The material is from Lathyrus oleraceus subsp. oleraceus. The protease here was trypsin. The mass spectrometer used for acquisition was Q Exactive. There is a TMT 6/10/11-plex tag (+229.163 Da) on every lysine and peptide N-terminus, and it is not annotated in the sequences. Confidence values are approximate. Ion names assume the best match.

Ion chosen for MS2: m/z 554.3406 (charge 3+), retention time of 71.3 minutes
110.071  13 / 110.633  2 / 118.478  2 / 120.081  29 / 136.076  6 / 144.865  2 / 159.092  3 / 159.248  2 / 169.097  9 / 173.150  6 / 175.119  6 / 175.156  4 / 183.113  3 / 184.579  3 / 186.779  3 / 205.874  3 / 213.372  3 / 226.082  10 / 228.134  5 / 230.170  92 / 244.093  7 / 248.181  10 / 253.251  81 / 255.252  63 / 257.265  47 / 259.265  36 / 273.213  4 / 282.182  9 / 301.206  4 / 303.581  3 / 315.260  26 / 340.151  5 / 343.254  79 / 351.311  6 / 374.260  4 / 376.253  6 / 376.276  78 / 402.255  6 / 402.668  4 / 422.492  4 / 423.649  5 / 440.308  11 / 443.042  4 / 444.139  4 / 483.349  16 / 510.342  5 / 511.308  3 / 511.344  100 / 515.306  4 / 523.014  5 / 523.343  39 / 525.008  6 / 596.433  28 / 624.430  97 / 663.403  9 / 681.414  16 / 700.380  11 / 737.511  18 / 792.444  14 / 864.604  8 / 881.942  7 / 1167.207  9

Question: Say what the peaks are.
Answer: 376.276 is y1, 523.343 is y2, 681.414 is y4, 343.254 is b1, 440.308 is b2, 511.344 is b3, 624.430 is b4, 737.511 is b5, 663.403 is y4-H2O, 792.444 is y5-H2O, 315.260 is a1, 483.349 is a3, 596.433 is a4, 169.097 is int. PA, 226.082 is int. NE-H2O, 228.134 is int. LN, 244.093 is int. NE, 282.182 is int. PAL, 120.081 is imm F, 230.170 is tag ion

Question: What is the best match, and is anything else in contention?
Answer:
* LPALLNEGTFK (confident)

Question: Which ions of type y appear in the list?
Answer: y1, y2 and y4.

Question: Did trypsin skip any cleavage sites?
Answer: Count: 0.